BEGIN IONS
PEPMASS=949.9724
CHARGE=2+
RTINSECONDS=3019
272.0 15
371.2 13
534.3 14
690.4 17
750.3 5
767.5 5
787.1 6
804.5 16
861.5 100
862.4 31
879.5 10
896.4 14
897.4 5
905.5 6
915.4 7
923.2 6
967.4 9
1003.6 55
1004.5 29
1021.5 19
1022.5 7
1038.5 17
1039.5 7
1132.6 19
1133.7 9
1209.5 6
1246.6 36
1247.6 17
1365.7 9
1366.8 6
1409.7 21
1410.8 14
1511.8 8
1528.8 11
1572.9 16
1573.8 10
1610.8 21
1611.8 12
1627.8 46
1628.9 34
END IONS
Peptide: INVYYNEAAGNK[Formyl]YVPR
Posterior probability: 90%
Mods: formylation on K12 | Matched intensity: 98% | Backbone bonds with an ion: 12 of 15 | Order not shown by the fragments: I1-V3, P15-R16
Identified fragments:
* 861.5 = y7
* 1003.6 = y9
* 1627.8 = b14
* 1246.6 = y11
* 1628.9 = b14 M+1
* 862.4 = y7 M+1
* 1004.5 = y9 M+1
* 1610.8 = b14-NH3
* 1409.7 = y12
* 1021.5 = b9-NH3
* 1132.6 = y10
* 1247.6 = y11 M+1
* 690.4 = y5
* 1038.5 = b9
* 1572.9 = y13
* 804.5 = y6
* 272.0 = y2
* 534.3 = y4
* 896.4 = b7
* 1410.8 = y12 M+1
* 371.2 = y3
* 1611.8 = b14-NH3 M+1
* 1528.8 = b13
* 1573.8 = y13 M+1
* 879.5 = b7-NH3
* 1365.7 = b12
* 1133.7 = y10 M+1
* 967.4 = b8
* 1511.8 = b13-NH3
* 915.4 = y8-NH3
* 1039.5 = b9 M+1
* 1022.5 = b9-NH3 M+1
* 787.1 = y13^2
* 1209.5 = b11
* 1366.8 = b12 M+1
* 897.4 = b7 M+1
* 750.3 = b6-NH3
* 767.5 = b6

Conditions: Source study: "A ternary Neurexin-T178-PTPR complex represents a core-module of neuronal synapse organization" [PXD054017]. Organisms in this study: Mus musculus and Rattus norvegicus. Recorded for this sample: material: brain membrane fraction; treatment: affinity purification with anti-RTN4R; method: Orbitrap Elite, CID top10. Proteolytic enzyme: trypsin. Fragment tolerance: 0.5 m/z.